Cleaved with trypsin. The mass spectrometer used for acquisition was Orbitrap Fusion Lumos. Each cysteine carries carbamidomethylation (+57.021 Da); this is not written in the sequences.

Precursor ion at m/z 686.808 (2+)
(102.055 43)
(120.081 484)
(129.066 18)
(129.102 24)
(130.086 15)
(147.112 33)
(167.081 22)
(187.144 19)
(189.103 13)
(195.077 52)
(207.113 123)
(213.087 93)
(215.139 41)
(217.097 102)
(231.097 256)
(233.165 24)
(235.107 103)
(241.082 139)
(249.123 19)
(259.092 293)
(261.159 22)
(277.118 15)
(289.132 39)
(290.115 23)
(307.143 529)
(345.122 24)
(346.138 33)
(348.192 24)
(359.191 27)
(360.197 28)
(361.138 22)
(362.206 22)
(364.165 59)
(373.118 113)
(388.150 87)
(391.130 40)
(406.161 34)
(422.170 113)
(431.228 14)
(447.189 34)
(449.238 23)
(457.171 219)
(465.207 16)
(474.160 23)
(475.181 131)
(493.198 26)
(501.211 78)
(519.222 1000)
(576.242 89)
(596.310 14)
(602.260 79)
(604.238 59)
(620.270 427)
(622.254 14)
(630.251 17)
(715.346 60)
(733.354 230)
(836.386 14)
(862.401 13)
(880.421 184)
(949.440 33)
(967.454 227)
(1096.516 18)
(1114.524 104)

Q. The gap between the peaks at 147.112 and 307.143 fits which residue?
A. Peak-to-peak difference 160.031; matches cysteine (C) with carbamidomethylation, residue mass 160.031.

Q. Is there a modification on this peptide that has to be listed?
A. Modifications to report: none.

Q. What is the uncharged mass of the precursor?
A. By the relation M = (m/z − 1.00728) × 2, M is 1371.601 Da.

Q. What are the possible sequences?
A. EEFSFLTPDCK
Reliability: 99%

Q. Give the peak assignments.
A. 102.055 [a1]; 120.081 [imm(F)]; 129.102 [y1-H2O]; 130.086 [y1-NH3]; 147.112 [y1]; 187.144 [int(LT-CO)]; 207.113 [int(FS-CO)]; 213.087 [int(PD)]; 215.139 [int(LT)]; 217.097 [int(FS-H2O)]; 231.097 [a2]; 233.165 [int(FL-CO)]; 235.107 [int(FS)]; 241.082 [b2-H2O]; 249.123 [int(EF-CO)]; 259.092 [b2]; 261.159 [int(FL)]; 277.118 [int(EF)]; 289.132 [y2-H2O]; 290.115 [y2-NH3]; 307.143 [y2]; 348.192 [int(SFL)]; 362.206 [int(FLT)]; 373.118 [int(PDC)]; 388.150 [b3-H2O]; 406.161 [b3]; 422.170 [y3]; 449.238 [int(SFLT)]; 475.181 [b4-H2O]; 501.211 [y4-H2O]; 519.222 [y4]; 602.260 [y5-H2O]; 620.270 [y5]; 622.254 [b5-H2O]; 715.346 [y6-H2O]; 733.354 [y6]; 836.386 [b7-H2O]; 880.421 [y7]; 949.440 [y8-H2O]; 967.454 [y8]; 1096.516 [y9-H2O]; 1114.524 [y9]

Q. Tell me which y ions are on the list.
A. y1, y2, y3, y4, y5, y6, y7, y8 and y9.

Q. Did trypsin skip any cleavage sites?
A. None present.

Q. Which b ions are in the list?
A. b2 and b3.

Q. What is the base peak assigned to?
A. m/z 519.222: y4, the last 4 residues (PDCK), charge 1+.